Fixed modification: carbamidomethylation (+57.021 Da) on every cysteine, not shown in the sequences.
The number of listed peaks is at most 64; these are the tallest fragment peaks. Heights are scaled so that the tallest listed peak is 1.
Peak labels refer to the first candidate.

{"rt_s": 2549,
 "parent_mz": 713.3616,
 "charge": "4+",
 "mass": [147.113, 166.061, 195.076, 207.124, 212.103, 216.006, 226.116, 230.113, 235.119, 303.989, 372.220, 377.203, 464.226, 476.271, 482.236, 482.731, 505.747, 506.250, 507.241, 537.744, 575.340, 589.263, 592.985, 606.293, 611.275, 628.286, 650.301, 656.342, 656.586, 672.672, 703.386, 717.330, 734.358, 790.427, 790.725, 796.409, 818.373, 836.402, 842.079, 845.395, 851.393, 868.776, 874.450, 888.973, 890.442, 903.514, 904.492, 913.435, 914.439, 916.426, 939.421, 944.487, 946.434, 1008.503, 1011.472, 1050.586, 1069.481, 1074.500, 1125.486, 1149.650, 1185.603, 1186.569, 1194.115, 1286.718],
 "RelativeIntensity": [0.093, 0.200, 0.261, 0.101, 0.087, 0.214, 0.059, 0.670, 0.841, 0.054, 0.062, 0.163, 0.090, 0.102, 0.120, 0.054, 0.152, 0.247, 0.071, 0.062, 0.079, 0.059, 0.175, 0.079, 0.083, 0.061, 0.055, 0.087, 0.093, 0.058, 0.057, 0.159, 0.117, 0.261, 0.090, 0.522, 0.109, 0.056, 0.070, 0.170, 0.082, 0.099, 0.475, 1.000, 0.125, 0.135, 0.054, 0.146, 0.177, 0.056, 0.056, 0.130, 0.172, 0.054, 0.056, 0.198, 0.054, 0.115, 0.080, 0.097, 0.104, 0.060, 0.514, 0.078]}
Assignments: y15^2 888.973, internal PH 235.119, b2 230.113, y21^3 796.409, y21^2 1194.115, y23^3 874.450, y7 790.427, y9 1050.586, y15^3 592.985, b9 946.434, y3 377.203, y8 903.514, y16-NH3^2 944.487, internal QQPQ 482.236, b10 1074.500, b8 818.373, y21-NH3^2 1185.603, y4 476.271, internal PH-CO 207.124, y10 1149.650, y1 147.113, b4 464.226, b2-H2O 212.103, internal PGAEQQ 611.275, b15^2 851.393, y5 575.340, y11 1286.718, y22^3 842.079, b10^2 537.744, y6 703.386, b12^2 650.301, y17-NH3^2 1008.503
Proposed sequence: TQPHPGAEQQPQQHHVFISQVVTEK
Assignment confidence: 99%
PTMs: none
Mass error: -1.3 ppm
Explained intensity: 67%
Cleavages seen: 17 of 24
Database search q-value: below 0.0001
Source protein: Protein transport protein Sec31A (SEC31A, A0AAA9SZZ0)
Taxon: Bos taurus
Neutral mass: 2849.417 Da

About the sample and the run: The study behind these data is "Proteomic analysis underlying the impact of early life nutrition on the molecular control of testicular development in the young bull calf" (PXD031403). The sample was obtained from Bos taurus. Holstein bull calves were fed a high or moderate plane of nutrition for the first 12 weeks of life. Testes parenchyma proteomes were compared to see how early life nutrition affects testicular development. Conditions of this sample: material: testes parenchyma. Digestion was done with trypsin. Instrument and fragmentation method: Q Exactive, HCD.